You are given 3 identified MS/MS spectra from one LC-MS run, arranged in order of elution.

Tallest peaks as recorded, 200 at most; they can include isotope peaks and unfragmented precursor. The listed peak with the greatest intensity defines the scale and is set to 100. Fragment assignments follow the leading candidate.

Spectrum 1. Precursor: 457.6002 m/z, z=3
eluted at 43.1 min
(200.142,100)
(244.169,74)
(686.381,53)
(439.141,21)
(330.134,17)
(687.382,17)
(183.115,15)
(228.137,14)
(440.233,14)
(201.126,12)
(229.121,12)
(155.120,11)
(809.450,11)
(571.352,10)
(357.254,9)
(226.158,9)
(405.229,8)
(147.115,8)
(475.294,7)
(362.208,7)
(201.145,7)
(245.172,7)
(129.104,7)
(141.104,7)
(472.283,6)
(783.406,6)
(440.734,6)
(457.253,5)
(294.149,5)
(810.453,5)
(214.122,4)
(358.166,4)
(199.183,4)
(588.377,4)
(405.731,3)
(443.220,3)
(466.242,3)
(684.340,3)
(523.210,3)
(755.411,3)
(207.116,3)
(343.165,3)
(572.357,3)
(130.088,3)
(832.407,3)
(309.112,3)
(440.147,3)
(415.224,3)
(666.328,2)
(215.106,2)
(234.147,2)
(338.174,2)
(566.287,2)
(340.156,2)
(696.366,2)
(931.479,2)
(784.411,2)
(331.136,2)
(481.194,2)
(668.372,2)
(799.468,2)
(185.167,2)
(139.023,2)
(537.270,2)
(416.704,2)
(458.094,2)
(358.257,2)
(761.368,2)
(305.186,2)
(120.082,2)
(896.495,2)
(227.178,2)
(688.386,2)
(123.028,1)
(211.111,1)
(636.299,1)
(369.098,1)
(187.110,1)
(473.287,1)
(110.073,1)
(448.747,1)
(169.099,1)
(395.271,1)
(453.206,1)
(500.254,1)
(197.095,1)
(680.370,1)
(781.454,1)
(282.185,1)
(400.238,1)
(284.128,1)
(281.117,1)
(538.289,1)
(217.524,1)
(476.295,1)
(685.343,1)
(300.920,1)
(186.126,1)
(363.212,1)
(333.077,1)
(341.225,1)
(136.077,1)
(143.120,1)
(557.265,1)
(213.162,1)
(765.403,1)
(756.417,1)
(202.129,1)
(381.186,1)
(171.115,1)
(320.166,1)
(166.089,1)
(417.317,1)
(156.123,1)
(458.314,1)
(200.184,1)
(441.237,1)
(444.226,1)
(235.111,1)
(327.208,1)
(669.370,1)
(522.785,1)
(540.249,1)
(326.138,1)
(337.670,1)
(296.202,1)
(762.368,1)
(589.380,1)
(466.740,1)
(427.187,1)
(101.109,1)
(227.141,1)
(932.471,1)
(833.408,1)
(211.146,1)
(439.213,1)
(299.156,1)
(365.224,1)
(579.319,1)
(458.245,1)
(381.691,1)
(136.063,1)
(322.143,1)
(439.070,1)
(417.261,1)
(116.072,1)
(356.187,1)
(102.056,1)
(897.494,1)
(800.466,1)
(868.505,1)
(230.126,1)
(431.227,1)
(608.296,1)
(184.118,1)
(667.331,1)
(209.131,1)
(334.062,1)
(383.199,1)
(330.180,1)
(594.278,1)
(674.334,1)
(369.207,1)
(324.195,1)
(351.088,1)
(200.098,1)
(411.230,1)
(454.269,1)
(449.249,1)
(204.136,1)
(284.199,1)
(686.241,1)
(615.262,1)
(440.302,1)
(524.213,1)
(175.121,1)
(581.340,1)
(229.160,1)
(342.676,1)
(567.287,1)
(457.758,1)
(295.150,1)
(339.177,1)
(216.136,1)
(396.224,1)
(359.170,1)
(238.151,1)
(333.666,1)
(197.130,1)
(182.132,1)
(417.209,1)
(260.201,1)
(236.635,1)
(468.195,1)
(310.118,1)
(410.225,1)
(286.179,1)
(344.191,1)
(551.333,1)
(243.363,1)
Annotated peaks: [(147.115, "y1"), (234.147, "y2"), (305.186, "y3"), (362.208, "y4"), (475.294, "y5"), (238.151, "y5^2"), (588.377, "y6"), (500.254, "b4"), (299.156, "b5^2"), (684.340, "b6"), (342.676, "b6^2"), (783.406, "b7"), (896.495, "b8"), (448.747, "b8^2"), (129.104, "y1-H2O"), (130.088, "y1-NH3"), (216.136, "y2-H2O"), (571.352, "y6-NH3"), (286.179, "y6-NH3^2"), (666.328, "b6-H2O"), (333.666, "b6-H2O^2"), (765.403, "b7-H2O"), (383.199, "b7-H2O^2"), (755.411, "a7"), (868.505, "a8"), (101.109, "K immonium"), (102.056, "E immonium"), (363.212, "y4 13C"), (449.249, "b8^2 13C"), (476.295, "y5 13C"), (572.357, "y6-NH3 13C"), (589.380, "y6 13C"), (667.331, "b6-H2O 13C"), (685.343, "b6 13C"), (756.417, "a7 13C"), (784.411, "b7 13C"), (897.494, "b8 13C")]
ID: DERVPSVIIGASK
Certainty: 0.90
Close rivals: none close
Error: +16.2 ppm
Measured neutral mass: 1369.779 Da
Probably mixed in: VNLIVASHGDFAK (3+, m/z 457.59): b2 214.122, b3 327.208, y3 365.224, y5 537.270, y6 674.334, y7 761.368, y8 832.407, y9 931.479

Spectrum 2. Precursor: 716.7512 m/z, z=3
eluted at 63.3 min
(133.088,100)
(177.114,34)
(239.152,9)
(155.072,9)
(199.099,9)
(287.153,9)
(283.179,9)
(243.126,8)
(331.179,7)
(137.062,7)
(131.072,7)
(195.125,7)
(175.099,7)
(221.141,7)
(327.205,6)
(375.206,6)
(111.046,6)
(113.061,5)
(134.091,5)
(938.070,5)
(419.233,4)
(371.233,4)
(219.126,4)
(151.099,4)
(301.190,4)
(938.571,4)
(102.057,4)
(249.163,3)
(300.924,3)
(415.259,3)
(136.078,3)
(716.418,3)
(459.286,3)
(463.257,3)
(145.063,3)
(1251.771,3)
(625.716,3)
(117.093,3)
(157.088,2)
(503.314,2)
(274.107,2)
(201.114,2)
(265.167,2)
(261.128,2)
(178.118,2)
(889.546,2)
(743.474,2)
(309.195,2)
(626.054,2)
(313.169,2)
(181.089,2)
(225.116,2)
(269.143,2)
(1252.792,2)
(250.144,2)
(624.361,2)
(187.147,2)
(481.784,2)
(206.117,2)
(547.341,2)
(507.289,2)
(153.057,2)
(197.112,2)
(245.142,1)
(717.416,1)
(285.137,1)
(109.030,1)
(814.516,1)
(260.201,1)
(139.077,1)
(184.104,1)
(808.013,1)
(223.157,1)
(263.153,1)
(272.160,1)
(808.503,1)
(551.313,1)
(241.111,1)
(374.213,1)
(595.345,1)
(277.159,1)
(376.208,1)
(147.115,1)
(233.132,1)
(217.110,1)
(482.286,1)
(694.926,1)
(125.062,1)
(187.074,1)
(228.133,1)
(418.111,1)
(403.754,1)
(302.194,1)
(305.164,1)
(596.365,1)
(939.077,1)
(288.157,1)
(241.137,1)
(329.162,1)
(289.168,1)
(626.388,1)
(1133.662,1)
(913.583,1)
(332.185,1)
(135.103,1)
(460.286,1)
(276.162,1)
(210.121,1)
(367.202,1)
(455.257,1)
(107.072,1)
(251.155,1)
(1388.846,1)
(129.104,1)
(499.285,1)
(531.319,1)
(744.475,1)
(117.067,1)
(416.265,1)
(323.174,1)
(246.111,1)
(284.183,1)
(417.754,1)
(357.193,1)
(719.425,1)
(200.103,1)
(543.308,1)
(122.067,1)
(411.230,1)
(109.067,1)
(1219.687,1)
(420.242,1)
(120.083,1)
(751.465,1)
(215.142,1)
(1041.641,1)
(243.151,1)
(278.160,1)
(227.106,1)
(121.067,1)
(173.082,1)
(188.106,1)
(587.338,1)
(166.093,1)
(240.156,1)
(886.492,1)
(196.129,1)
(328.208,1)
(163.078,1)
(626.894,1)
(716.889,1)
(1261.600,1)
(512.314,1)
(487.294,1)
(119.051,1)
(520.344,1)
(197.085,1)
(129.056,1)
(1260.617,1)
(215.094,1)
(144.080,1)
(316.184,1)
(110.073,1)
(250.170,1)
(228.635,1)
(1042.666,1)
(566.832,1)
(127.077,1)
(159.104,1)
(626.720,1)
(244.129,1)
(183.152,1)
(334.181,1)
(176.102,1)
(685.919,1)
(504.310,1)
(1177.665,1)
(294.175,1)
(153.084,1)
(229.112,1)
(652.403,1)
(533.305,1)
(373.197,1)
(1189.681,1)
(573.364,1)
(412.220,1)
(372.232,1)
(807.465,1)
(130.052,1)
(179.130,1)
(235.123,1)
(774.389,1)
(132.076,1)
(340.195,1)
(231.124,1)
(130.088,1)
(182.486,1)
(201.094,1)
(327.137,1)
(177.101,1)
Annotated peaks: [(147.115, "y1"), (260.201, "y2"), (195.125, "y3^2"), (573.364, "y5"), (743.474, "y7"), (814.516, "y8"), (913.583, "y9"), (1041.641, "y10"), (1251.771, "y12"), (1388.846, "y13"), (694.926, "y13^2"), (751.465, "y14^2"), (808.013, "y15^2"), (889.546, "y16^2"), (938.070, "y17^2"), (625.716, "y17^3"), (145.063, "b2"), (274.107, "b3"), (129.104, "y1-H2O"), (130.088, "y1-NH3"), (371.233, "y3-H2O"), (512.314, "y10-H2O^2"), (685.919, "y13-H2O^2"), (117.067, "a2"), (246.111, "a3"), (102.057, "E immonium"), (110.073, "H immonium"), (136.078, "Y immonium"), (626.054, "y17^3 13C"), (626.388, "y17^3 13C2"), (626.720, "y17^3 13C3"), (744.475, "y7 13C"), (938.571, "y17^2 13C"), (939.077, "y17^2 13C2")]
ID: SGEPYIIHPIQVAGILAELK
Certainty: 0.90
Close rivals: none close
Error: +15.2 ppm
Measured neutral mass: 2147.232 Da

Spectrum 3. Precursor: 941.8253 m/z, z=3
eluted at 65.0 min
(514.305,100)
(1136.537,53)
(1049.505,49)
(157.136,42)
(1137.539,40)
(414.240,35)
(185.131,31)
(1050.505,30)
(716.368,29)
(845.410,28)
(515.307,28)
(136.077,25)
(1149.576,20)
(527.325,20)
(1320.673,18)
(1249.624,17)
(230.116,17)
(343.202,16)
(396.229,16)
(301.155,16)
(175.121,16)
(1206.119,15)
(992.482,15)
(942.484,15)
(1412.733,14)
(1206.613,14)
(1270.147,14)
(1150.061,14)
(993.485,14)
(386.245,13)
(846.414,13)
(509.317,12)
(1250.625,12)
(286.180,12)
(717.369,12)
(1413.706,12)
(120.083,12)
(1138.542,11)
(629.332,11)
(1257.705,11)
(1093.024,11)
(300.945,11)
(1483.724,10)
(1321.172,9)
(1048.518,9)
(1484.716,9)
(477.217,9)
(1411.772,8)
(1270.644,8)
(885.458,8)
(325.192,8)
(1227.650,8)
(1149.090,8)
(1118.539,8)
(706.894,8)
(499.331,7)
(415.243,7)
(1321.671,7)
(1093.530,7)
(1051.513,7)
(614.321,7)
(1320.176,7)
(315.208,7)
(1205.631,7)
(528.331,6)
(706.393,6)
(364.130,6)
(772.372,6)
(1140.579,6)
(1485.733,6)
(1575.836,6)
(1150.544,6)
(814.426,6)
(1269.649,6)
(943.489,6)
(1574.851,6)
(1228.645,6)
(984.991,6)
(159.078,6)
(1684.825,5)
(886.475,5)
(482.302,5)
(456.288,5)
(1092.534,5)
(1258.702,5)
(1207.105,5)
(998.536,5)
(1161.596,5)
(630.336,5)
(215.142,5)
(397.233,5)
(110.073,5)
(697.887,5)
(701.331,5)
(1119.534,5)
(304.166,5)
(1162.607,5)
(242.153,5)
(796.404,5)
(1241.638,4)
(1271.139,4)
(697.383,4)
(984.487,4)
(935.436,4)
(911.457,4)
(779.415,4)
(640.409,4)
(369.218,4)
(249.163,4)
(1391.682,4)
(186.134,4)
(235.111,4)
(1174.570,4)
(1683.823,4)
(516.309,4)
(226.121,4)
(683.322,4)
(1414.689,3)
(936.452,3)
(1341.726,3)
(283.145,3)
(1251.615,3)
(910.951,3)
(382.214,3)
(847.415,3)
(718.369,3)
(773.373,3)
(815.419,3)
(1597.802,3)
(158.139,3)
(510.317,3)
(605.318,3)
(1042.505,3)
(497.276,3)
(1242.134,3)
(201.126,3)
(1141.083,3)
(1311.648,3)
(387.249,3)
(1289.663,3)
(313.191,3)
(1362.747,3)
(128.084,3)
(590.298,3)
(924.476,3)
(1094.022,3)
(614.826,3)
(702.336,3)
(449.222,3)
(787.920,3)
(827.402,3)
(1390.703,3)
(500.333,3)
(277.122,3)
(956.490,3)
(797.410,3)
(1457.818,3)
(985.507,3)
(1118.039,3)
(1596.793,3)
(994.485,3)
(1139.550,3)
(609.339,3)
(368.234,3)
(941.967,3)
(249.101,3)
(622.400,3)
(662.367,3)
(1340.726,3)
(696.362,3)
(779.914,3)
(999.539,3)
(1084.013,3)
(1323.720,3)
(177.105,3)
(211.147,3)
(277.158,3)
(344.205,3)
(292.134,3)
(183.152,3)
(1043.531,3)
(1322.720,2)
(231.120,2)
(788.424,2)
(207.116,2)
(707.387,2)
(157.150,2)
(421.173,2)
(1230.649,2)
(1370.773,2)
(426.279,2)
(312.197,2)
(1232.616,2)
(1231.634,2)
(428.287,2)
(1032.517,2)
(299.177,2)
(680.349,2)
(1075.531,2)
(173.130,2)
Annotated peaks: [(175.121, "y1"), (304.166, "y2"), (514.305, "y4"), (629.332, "y5"), (716.368, "y6"), (845.410, "y7"), (992.482, "y8"), (1049.505, "y9"), (1136.537, "y10"), (1249.624, "y11"), (1483.724, "y13"), (1596.793, "y14"), (910.951, "y16^2"), (984.487, "y17^2"), (1092.534, "y19^2"), (1269.649, "y23^2"), (1320.176, "y24^2"), (185.131, "b2"), (286.180, "b3"), (343.202, "b4"), (414.240, "b5"), (527.325, "b6"), (640.409, "b7"), (1227.650, "b12"), (1340.726, "b13"), (1411.772, "b14"), (706.393, "b14^2"), (1574.851, "b15"), (787.920, "b15^2"), (497.276, "y4-NH3"), (827.402, "y7-H2O"), (1118.539, "y10-H2O"), (1084.013, "y19-NH3^2"), (1311.648, "y24-NH3^2"), (325.192, "b4-H2O"), (396.229, "b5-H2O"), (509.317, "b6-H2O"), (622.400, "b7-H2O"), (605.318, "b12-H2O^2"), (1322.720, "b13-H2O"), (697.383, "b14-H2O^2"), (157.136, "a2"), (315.208, "a4"), (386.245, "a5"), (499.331, "a6"), (159.078, "internal TG"), (173.130, "internal SI-CO"), (183.152, "internal PI-CO"), (201.126, "internal SI"), (207.116, "internal AY-CO"), (211.147, "internal PI"), (215.142, "internal LT"), (230.116, "internal TGA"), (235.111, "internal AY"), (242.153, "internal GAI"), (249.163, "internal YL-CO"), (277.122, "internal FE"), (277.158, "internal YL"), (292.134, "internal SGF"), (110.073, "H immonium"), (120.083, "F immonium"), (136.077, "Y immonium"), (158.139, "a2 13C"), (186.134, "b2 13C"), (231.120, "internal TGA 13C"), (344.205, "b4 13C"), (387.249, "a5 13C"), (397.233, "b5-H2O 13C"), (415.243, "b5 13C"), (500.333, "a6 13C"), (510.317, "b6-H2O 13C"), (515.307, "y4 13C"), (516.309, "y4 13C2"), (528.331, "b6 13C"), (630.336, "y5 13C"), (697.887, "b14-H2O^2 13C"), (706.894, "b14^2 13C"), (717.369, "y6 13C"), (718.369, "y6 13C2"), (788.424, "b15^2 13C"), (846.414, "y7 13C"), (847.415, "y7 13C2"), (911.457, "y16^2 13C"), (984.991, "y17^2 13C"), (993.485, "y8 13C"), (994.485, "y8 13C2"), (1050.505, "y9 13C"), (1051.513, "y9 13C2"), (1119.534, "y10-H2O 13C"), (1137.539, "y10 13C"), (1138.542, "y10 13C2"), (1139.550, "y10 13C3"), (1228.645, "b12 13C"), (1250.625, "y11 13C"), (1270.147, "y23^2 13C"), (1270.644, "y23^2 13C2"), (1271.139, "y23^2 13C3"), (1320.673, "y24^2 13C"), (1321.172, "y24^2 13C2"), (1321.671, "y24^2 13C3"), (1323.720, "b13-H2O 13C"), (1341.726, "b13 13C"), (1484.716, "y13 13C"), (1597.802, "y14 13C")]
ID: ALTGAIITDFHSIAYLSGFESDPIER
Certainty: 0.99
Close rivals: none close
Error: +14.7 ppm
Measured neutral mass: 2822.454 Da

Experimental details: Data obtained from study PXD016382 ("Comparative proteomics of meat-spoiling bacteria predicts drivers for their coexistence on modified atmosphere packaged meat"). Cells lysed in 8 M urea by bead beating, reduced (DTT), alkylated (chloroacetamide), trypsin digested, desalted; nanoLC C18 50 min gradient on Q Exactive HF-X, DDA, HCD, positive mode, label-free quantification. Sample details: material: bacterial cells; medium: meat simulation medium; time: exponential growth phase. enzyme=trypsin. Mass spectrometer: Q Exactive HF-X. Fragmentation method: HCD.